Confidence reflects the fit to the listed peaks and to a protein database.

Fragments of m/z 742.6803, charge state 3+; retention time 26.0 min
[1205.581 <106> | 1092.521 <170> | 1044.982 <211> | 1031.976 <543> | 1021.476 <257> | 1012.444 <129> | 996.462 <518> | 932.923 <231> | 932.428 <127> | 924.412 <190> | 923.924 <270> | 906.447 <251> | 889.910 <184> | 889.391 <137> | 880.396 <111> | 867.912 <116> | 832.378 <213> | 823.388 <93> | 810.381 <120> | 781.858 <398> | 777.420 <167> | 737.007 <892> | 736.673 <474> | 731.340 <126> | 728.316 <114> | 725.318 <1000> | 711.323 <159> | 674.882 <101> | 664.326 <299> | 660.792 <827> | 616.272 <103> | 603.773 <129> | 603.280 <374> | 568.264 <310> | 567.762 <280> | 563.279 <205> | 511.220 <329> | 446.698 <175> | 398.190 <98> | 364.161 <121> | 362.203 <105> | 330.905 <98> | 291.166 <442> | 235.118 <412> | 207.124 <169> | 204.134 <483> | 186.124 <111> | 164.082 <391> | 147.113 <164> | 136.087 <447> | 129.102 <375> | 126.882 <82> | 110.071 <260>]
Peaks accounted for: b12^2 (725.318), prec-NH3^3 (737.007), b11^2 (660.792), y19^2 (1031.976), y18^2 (996.462), y2 (204.134), prec-H2O^3 (736.673), a1 (136.087), y3 (291.166), b2 (235.118), b13^2 (781.858), b1 (164.082), y1-H2O (129.102), b10^2 (603.280), b8^2 (511.220), b9^2 iso1 (568.264), y7 (664.326), b9^2 (567.762), b16-H2O^2 (923.924), imm H (110.071), y10 (1021.476), y9 (906.447), b16^2 (932.923), b14^2 (832.378), y6 (563.279), b16-NH3^2 (924.412), b7^2 (446.698), y11 (1092.521), a2 (207.124), y8 (777.420), y1 (147.113), b15^2 (889.391), b3 (364.161), y16^2 (867.912), y2-H2O (186.124), b15-H2O^2 (880.396), y4 (362.203)
Top hit: [+26.0157]-HAEQERDELADEITNSASGK, more likely than not
Neutral mass: 2225.019 Da

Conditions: The sample originates from Homo sapiens. Sample details: material: cell lysate affinity pull-down. Cleaved with trypsin. Tandem mass spectra were obtained on Q Exactive Plus by means of HCD fragmentation.